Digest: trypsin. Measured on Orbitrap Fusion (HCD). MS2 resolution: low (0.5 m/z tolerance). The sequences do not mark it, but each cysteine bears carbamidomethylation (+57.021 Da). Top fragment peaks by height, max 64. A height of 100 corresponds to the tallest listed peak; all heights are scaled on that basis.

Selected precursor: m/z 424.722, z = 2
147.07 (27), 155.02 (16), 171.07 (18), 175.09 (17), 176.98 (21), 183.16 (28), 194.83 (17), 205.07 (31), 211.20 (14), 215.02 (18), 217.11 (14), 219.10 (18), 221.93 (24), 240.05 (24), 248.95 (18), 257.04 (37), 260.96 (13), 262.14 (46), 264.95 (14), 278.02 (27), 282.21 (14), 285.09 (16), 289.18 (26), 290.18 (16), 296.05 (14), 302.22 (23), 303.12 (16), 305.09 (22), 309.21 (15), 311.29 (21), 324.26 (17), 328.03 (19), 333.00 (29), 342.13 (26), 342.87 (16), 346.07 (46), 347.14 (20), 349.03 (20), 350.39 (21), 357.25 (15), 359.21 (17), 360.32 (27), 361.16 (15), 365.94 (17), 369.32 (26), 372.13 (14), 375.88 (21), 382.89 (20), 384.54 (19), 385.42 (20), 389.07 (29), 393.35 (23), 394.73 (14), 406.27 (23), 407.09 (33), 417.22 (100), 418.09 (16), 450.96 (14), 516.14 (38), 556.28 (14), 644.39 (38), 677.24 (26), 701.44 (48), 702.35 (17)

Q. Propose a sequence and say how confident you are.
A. FGGAVAGGGR [high, 99%]

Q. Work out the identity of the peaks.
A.
175.09: y1
205.07: b2
262.14: b3
289.18: y3
346.07: y4
417.22: y5
418.09: y5 M+1
516.14: y6
644.39: y8
701.44: y9
702.35: y9 M+1

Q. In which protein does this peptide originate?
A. Histidine--tRNA ligase (hisS, D6GQL0), residues 287 to 296.

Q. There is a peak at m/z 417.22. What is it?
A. The annotation at m/z 417.22 is y5, which stands for the last 5 residues (AGGGR), charge 1+.

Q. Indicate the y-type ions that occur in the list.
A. y1, y3, y4, y5, y6, y8 and y9.